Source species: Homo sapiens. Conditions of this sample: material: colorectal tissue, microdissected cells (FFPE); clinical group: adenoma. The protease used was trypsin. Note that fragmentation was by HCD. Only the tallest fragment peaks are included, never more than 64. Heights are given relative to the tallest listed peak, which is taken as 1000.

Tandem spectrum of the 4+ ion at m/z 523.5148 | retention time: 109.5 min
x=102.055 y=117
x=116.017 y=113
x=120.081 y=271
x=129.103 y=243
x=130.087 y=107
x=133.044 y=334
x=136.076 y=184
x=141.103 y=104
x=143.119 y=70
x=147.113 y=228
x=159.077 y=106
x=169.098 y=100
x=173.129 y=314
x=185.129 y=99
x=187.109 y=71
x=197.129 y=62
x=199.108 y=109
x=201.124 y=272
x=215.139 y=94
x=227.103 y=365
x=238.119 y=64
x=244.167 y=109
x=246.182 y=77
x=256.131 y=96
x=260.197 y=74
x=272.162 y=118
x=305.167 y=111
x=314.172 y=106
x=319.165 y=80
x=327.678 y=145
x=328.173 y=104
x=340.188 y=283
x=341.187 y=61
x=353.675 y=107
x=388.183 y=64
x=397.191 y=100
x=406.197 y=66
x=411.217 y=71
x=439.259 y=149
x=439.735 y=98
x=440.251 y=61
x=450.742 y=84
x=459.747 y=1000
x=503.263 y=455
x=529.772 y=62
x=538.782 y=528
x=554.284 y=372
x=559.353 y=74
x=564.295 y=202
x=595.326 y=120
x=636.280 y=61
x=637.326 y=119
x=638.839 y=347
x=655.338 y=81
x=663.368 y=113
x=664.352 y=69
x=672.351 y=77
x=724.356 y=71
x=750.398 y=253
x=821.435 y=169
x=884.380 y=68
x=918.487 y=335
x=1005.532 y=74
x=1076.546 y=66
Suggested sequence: PEIVDTC(cam)SLASPASVC(cam)RTK
ID confidence: very strong
PTMs: carbamidomethylation on C7 and carbamidomethylation on C16
Molecular formula: C86H147N25O31S2
Precursor mass error: +7.9 ppm
Intensity explained: 75%
Backbone bonds with an ion: 15 of 18
Protein: Leukotriene A-4 hydrolase (LTA4H, P09960)
Protein positions: 2-20
Protein's organism: Homo sapiens
Precursor neutral mass: 2090.030 Da
Residues whose order the peaks leave open: P1-E2, C16-T18
Peak labels:
y8(2+)	459.747
y10(2+)	538.782
y9(2+)	503.263
b5	554.284
b2	227.103
y12(2+)	638.839
y8	918.487
immonium C(cam)	133.044
int SL-28	173.129
b3	340.188
int SL	201.124
y6	750.398
y1-18	129.103
y1	147.113
y4	564.295
y7	821.435
b4	439.259
y11(2+)	595.326
b6-18	637.326
int SLA	272.162
immonium E	102.055
y5	663.368
a2	199.108
y1-17	130.087
int AS	159.077
int PA-28	141.103
int PA	169.098
int LA	185.129
int ASP	256.131
y8-18(2+)	450.742
b6	655.338
y7(2+)	411.217
int SV	187.109
b8-18	884.380
y10	1076.546
int ASP-18	238.119
y10-18(2+)	529.772